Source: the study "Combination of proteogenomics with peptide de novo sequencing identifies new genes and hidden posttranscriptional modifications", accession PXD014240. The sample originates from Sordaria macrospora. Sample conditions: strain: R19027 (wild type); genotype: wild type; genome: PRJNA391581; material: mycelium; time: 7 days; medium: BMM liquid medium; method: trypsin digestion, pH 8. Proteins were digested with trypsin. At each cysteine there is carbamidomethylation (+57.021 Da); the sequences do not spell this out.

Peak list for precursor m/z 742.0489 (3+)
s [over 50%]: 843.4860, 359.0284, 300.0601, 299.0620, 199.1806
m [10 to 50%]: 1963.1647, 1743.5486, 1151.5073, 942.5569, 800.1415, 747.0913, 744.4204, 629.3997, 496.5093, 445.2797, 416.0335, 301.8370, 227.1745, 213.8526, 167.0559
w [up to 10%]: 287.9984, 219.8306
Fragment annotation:
445.2797: y4
629.3997: y6 +AI
744.4204: y7 +D
843.4860: y8 +V
942.5569: y9 +V
227.1745: b2 +II
199.1806: a2
Possible sequences:
1) IIGADSDFFANMVVDAIQAVK (prob. 90%)
Modifications: none
Molecular formula: C100H158N24O31S
Error: +0.1 ppm
Matched intensity: 35%
Bond coverage: 6 of 20
Taxon: Sordaria macrospora
Order taken from the database: G3-M12, A16-I17, Q18-K21